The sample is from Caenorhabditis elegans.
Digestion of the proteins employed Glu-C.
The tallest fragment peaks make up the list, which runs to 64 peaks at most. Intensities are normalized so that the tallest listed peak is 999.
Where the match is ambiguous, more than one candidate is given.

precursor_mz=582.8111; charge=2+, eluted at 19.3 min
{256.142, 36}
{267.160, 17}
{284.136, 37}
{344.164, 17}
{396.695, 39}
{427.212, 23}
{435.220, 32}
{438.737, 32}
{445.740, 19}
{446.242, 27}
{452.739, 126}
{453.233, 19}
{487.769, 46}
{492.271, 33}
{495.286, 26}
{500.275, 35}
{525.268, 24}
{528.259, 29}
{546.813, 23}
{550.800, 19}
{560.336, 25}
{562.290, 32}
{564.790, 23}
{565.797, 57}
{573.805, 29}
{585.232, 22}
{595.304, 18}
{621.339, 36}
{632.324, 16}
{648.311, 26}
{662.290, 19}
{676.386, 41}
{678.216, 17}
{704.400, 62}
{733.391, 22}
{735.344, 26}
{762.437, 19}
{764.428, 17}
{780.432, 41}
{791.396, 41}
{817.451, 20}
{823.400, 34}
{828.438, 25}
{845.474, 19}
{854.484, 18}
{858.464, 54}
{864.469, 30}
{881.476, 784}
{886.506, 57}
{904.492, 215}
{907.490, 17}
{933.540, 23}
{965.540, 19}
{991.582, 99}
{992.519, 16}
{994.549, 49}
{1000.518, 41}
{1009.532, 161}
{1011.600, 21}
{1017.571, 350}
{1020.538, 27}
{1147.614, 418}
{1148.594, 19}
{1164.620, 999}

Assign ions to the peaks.
780.432 y6; 881.476 y7 +T; 1009.532 y8 +Q; 791.396 b6; 904.492 b7 +L; 452.739 b7(2+); 1017.571 b8 +L; 992.519 y8-17; 500.275 b8-18(2+); 573.805 precursor-18(2+); 1164.620 precursor

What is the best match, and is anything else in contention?
(ac)-IQTYRSLLE (90%)

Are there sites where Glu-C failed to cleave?
No, none.